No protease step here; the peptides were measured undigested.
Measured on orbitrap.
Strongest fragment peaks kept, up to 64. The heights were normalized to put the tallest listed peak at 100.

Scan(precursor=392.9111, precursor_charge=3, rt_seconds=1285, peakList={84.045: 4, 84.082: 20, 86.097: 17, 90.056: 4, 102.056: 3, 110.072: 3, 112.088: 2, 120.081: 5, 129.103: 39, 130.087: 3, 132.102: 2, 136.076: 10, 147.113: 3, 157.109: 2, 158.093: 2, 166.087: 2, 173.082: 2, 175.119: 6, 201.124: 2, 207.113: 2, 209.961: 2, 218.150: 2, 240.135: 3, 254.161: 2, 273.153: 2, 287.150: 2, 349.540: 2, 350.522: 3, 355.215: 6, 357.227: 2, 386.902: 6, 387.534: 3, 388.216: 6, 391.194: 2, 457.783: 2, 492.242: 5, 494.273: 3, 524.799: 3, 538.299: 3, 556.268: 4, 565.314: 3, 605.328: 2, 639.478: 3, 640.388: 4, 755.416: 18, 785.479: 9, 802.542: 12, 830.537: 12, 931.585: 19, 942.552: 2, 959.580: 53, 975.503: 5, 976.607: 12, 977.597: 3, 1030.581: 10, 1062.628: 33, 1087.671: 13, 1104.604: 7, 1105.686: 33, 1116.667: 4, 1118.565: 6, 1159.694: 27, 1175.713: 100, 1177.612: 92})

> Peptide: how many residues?
The peptide is 9 residues long.

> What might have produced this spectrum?
RRKLIYEKA (confidence 0.85)

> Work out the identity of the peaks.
{"y1": 90.06, "y2": 218.15, "b2^2": 157.11, "b6": 830.54, "b7": 959.58, "b8": 1087.67, "y2-NH3": 201.12, "y4-H2O": 492.24, "y5-H2O": 605.33, "b7-NH3": 942.55, "a6": 802.54, "a7": 931.59, "Imm-E-H2O": 84.05, "Imm-K-NH3": 84.08, "Imm-L/I": 86.10, "Imm-E": 102.06, "Imm-R-NH3": 112.09, "Imm-Y": 136.08}

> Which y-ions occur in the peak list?
y1 and y2.

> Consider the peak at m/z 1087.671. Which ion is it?
m/z 1087.671 is labelled b8, which refers to the first 8 residues (RRKLIYEK), charge 1+.

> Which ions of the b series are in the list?
b2, b6, b7 and b8.

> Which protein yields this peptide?
Large ribosomal subunit protein uL30 (RPL7, P18124), residues 46 to 54.